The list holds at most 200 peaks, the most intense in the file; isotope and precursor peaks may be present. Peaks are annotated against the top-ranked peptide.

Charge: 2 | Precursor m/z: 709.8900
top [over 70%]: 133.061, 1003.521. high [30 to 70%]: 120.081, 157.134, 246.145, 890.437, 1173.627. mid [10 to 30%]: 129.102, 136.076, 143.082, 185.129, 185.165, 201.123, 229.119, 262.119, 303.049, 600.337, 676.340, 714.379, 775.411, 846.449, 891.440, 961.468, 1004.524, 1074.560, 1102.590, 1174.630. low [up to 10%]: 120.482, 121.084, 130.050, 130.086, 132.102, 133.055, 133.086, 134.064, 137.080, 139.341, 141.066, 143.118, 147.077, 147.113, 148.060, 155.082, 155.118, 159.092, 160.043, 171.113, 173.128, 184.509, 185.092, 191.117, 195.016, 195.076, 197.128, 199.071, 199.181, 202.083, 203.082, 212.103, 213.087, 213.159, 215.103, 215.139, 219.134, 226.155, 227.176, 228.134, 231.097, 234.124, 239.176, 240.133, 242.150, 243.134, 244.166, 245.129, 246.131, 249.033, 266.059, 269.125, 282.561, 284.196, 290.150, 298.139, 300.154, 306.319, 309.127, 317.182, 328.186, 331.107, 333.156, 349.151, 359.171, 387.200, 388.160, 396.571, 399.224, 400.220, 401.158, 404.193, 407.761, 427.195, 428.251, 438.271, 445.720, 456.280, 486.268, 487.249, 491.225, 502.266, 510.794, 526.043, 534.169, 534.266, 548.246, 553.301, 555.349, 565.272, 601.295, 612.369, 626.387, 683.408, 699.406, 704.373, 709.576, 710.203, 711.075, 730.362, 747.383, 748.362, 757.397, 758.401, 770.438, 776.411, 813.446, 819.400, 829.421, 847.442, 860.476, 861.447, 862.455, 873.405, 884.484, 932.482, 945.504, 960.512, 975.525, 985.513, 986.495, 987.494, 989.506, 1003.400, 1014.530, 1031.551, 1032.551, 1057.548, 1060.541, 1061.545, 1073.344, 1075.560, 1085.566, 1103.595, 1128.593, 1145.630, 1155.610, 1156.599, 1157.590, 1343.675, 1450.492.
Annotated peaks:
120.081  imm F
121.084  imm F isotope
133.061  y1
134.064  y1 isotope
143.082  b2
143.118  internal VA-CO
157.134  internal AI-CO
171.113  internal VA
185.129  internal AI
185.165  internal IV-CO
202.083  internal NS
213.159  internal IV
215.103  internal VD
228.134  y2-H2O
229.119  y2-NH3
234.124  internal FN-CO
246.145  y2
262.119  internal FN
284.196  internal IVA
290.150  b3
300.154  y3-NH3
317.182  y3
328.186  internal VDI
333.156  internal AFN
349.151  internal FNS
387.200  internal NSGK
399.224  y4-NH3
400.220  internal GKVD
404.193  b4
445.720  b9^2+
456.280  internal KVDI
491.225  b5
502.266  b10^2+
548.246  b6
676.340  b7
757.397  b8-H2O
758.401  b8-H2O isotope
775.411  b8
776.411  b8 isotope
873.405  b9-NH3
890.437  b9
891.440  b9 isotope
975.525  a10
985.513  b10-H2O
986.495  b10-NH3
987.494  b10-NH3 isotope
1003.521  b10
1004.524  b10 isotope
1085.566  b11-NH3
1102.590  b11
1103.595  b11 isotope
1145.630  a12
1155.610  b12-H2O
1156.599  b12-NH3
1173.627  b12
1174.630  b12 isotope
Candidate: AAFNSGKVDIVAIN
Probability: 0.99
Formula: C63H103N17O20
Calculated monoisotopic mass: 1417.7565 Da
Precursor mass error: +6.3 ppm
Bond coverage: 12 of 13
From protein: Glyceraldehyde-3-phosphate dehydrogenase (GAPDH, P04406)
Observed mass: 1417.765 Da
Peptide ends: one end was not made by the enzyme
Order not fixed by the main ion series: none

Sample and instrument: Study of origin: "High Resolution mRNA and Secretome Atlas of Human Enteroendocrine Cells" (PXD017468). Source organism: Homo sapiens. Sample details: material: organoid conditioned medium; treatment: forskolin; dose: 10 µM; time: 24 h secretion after 5 days differentiation; extract: 10 kDa filtrate, endogenous peptides. Proteins were digested with trypsin. Instrument: Q Exactive HF (fragmentation by HCD).